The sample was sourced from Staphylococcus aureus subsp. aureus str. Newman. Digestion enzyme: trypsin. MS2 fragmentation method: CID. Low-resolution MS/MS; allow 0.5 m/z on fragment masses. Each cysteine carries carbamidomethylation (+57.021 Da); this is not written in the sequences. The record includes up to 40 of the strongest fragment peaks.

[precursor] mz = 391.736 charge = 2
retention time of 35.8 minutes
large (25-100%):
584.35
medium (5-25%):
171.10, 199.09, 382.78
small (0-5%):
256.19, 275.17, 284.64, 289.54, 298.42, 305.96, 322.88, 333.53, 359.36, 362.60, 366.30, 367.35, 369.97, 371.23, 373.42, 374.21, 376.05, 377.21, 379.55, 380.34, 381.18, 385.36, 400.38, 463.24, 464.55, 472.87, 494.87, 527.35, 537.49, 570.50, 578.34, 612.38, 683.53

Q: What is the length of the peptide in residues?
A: Residues: 7.

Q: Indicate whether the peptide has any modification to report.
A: Yes - a heavy SILAC label on K7.

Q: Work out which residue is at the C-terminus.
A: Lysine (K).

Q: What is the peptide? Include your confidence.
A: VVGFQPK[Label:13C(6)15N(2)] (0.95)

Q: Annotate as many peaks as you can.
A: y3 (380.34); y5 (584.35); y6 (683.53); b2 (199.09); a2 (171.10); prec-H2O++ (382.78); y3 isotope (381.18)

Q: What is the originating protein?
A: Thioredoxin (trxA, P0A0K6), residues 87 to 93.

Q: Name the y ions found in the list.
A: y3, y5 and y6.

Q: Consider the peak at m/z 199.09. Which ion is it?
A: Ion: b2. m/z: 199.09. Corresponds to the first 2 residues (VV), charge 1+.